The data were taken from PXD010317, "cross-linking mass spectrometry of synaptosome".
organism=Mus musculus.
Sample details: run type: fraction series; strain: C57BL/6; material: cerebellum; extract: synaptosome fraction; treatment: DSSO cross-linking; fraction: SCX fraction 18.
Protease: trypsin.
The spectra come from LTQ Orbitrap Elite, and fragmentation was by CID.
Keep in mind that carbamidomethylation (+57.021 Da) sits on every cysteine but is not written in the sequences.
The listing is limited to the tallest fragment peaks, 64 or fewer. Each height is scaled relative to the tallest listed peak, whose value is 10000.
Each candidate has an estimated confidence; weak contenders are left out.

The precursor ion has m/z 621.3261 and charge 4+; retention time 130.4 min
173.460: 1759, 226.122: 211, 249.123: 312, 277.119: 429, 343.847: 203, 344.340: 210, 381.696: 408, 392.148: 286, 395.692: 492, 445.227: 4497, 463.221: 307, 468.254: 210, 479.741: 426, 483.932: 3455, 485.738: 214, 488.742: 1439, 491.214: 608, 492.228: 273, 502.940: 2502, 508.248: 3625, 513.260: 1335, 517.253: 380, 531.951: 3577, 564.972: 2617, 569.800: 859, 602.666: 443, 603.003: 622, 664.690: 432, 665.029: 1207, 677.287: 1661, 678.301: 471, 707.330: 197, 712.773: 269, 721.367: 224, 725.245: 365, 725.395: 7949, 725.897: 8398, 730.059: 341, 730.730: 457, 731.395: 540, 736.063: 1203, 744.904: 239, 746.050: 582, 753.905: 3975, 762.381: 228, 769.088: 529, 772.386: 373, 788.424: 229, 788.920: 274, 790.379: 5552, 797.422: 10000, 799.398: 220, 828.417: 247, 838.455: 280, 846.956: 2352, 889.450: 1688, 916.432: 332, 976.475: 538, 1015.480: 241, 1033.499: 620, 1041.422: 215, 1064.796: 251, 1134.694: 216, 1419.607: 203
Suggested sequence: FEDVWIVSGPLTLPHTRNDGTK, probability 90%
Modifications: none
Chemical formula: C112H172N30O34
Calculated mass: 2481.2652 Da
Intensity explained: 74%
Bond coverage: 10 of 21
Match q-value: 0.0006
Organism: Mus musculus
Annotation: 249.123 a2+, 277.119 b2+, 392.148 b3+, 463.221 a4+, 483.932 y13+++, 491.214 b4+, 502.940 y14+++, 513.260 y9++, 531.951 y15+++, 564.972 y16+++, 569.800 y10++, 602.666 y17+++, 603.003 y17+++ isotope, 664.690 y18+++, 677.287 b5+, 725.395 y13++, 725.897 y13++ isotope, 736.063 y20+++, 744.904 y14-H2O++, 753.905 y14++, 762.381 a6+, 788.424 y15-H2O++, 788.920 y15-H2O++ isotope, 790.379 b6+, 797.422 y15++, 846.956 y16++, 889.450 b7+, 976.475 b8+, 1015.480 b9-H2O+, 1033.499 b9+